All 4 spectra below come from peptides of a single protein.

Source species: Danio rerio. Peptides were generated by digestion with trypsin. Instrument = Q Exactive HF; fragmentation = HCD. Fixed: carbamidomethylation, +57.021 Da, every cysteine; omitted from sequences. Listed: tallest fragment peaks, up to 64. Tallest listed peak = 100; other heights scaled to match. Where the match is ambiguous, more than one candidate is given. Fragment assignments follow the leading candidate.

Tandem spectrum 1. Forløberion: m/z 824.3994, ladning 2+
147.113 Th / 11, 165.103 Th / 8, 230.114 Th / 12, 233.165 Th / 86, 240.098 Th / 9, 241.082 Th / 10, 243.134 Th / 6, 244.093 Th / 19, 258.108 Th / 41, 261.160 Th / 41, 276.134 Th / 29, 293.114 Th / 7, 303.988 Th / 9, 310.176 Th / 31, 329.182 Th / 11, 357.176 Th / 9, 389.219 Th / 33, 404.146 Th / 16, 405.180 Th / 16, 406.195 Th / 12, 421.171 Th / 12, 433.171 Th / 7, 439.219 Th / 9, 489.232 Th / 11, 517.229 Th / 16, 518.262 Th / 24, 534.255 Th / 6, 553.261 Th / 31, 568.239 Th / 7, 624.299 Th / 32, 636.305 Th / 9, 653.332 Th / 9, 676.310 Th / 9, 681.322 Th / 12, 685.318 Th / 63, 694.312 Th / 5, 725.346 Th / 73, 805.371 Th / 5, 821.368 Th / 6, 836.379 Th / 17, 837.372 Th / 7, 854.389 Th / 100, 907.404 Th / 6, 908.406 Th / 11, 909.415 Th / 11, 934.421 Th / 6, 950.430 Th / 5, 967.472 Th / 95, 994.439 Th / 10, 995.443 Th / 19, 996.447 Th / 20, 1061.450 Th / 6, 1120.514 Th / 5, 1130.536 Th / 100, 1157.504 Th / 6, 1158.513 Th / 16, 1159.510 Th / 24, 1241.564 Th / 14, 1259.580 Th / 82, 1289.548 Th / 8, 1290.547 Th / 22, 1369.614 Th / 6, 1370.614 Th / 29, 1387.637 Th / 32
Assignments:
147.113  y1 +K
310.176  y2 +Y
439.219  y3 +E
553.261  y4 +N
624.299  y5 +A
725.346  y6 +T
854.389  y7 +E
967.472  y8 +L
1130.536  y9 +Y
1259.580  y10 +E
1387.637  y11 +Q
261.160  b2 +LF
389.219  b3 +Q
518.262  b4 +E
681.322  b5 +Y
836.379  y7-H2O
1241.564  y10-H2O
1370.614  y11-NH3
685.318  y11-H2O^2+
233.165  a2
653.332  a5
230.114  internal QE-CO
240.098  internal QE-H2O
243.134  internal LE
258.108  internal QE
276.134  internal FQ
293.114  internal EY
405.180  internal FQE
406.195  internal EYL
421.171  internal QEY
534.255  internal QEYL
568.239  internal FQEY
Likeliest peptide: LFQEYLETANEYK (high)
Probable second peptide in the scan: GADIMYSGTIDCWR (2+, m/z 822.86): b3 244.093, b4 357.176, y7 907.404, y8 994.439, y9 1157.504

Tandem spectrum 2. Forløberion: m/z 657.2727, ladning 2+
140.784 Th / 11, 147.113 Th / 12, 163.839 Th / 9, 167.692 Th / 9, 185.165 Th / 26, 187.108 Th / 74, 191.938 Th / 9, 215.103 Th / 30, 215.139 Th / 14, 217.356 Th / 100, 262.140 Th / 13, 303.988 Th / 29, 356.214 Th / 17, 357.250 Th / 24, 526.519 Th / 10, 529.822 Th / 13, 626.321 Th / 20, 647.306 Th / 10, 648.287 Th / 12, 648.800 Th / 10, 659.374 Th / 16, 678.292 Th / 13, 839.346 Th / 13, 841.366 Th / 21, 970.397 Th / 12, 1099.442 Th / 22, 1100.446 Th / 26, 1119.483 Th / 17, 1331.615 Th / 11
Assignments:
147.113  y1 +K
262.140  y2 +D
678.292  y6
841.366  y7 +Y
970.397  y8 +E
1099.442  y9 +E
215.103  b2 +DV
187.108  a2
1100.446  y9 13C
Likeliest peptide: DVEEYDTAEDK (high)

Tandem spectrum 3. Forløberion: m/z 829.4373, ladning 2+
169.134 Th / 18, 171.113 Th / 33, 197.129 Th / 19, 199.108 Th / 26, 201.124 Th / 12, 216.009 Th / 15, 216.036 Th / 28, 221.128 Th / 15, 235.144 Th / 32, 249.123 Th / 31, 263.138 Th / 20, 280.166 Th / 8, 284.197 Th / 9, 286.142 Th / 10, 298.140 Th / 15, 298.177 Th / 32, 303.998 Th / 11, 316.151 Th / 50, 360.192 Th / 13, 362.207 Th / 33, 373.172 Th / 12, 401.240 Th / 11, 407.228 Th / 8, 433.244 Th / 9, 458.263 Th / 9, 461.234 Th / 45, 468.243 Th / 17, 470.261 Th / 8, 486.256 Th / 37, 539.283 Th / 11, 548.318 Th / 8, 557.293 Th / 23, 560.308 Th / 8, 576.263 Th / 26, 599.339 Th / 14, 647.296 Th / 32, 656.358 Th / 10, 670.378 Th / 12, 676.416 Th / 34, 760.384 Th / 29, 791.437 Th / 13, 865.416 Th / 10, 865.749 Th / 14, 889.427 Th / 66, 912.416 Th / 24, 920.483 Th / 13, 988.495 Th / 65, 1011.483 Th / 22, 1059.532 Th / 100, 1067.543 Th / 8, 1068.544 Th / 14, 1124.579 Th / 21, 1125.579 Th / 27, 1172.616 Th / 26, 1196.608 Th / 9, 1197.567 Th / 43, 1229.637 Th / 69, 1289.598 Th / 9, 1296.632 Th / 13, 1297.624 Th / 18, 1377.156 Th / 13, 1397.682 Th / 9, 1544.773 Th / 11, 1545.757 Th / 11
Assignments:
461.234  y4
576.263  y5 +D
647.296  y6 +A
760.384  y7 +L
889.427  y8 +E
988.495  y9 +V
1059.532  y10 +A
1172.616  y11 +L
1229.637  y12 +G
1544.773  y15 +SDL
201.124  b2 +IS
316.151  b3 +D
486.256  b5 +LG
599.339  b6 +L
670.378  b7 +A
298.140  b3-H2O
468.243  b5-H2O
458.263  a5
171.113  internal LG
284.197  internal LGL
286.142  internal DLG
373.172  internal SDLG
Likeliest peptide: ISDLGLAVELADGQEK (high)
Probable second peptide in the scan: TFLVWVNEEDHLR (2+, m/z 829.42): b2 249.123, b3 362.207, y7 912.416, y8 1011.483, y9 1197.567, y10 1296.632

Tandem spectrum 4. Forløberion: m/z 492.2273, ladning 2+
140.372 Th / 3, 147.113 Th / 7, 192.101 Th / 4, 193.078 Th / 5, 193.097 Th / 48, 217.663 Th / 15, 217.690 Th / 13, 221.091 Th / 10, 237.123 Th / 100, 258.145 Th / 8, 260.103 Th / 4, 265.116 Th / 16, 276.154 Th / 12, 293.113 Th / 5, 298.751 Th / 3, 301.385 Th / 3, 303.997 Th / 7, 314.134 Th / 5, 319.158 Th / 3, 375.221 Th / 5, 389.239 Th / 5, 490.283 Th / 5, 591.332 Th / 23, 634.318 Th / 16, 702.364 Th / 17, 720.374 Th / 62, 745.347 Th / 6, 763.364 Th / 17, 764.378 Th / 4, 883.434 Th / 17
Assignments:
147.113  y1 +K
276.154  y2 +E
375.221  y3 +V
634.318  y6 +GAM
763.364  y7 +E
221.091  b2 +GY
258.145  y2-H2O
745.347  y7-H2O
193.097  a2
260.103  internal GAM
Likeliest peptide: GYEGAMVEK (high)

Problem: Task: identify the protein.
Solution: G protein-coupled receptor kinase (grk1a, Q1XHM0).

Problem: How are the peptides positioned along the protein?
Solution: LFQEYLETANEYK (72-84), DVEEYDTAEDK (92-102), GYEGAMVEK (232-240), ISDLGLAVELADGQEK (334-349).

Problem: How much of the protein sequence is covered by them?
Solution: 9% coverage, from 49 of 563 residues.